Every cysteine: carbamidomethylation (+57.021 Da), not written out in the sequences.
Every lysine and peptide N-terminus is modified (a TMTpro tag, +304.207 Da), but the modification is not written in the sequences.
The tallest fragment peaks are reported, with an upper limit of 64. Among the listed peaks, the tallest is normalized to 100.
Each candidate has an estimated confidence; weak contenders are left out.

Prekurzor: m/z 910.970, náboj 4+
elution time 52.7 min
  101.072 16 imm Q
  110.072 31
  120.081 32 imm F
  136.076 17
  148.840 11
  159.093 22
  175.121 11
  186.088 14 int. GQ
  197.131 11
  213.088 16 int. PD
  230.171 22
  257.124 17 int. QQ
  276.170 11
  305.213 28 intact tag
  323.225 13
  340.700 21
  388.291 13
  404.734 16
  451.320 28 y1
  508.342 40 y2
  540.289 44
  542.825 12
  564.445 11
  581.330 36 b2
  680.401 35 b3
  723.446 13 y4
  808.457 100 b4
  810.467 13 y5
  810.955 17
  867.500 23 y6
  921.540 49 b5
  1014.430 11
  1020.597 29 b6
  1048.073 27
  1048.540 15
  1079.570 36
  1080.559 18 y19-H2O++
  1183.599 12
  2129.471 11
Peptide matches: {"EFVQLVCPDAGQQAGQVGFLNPNGSSQGK": "highly likely"}
Modified residues: only the fixed ones; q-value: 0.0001; Source protein: Nuclear factor 1 A-type (Nfia, Q02780); Residues: 421-449; Residues the ladder does not order: E1-F2, C7-N23, S26-Q27

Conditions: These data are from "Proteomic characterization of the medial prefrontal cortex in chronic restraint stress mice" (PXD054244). Species: Mus musculus. Recorded for this sample: material: medial prefrontal cortex. Proteins were cut into peptides with trypsin. Acquisition instrument: Orbitrap Fusion Lumos.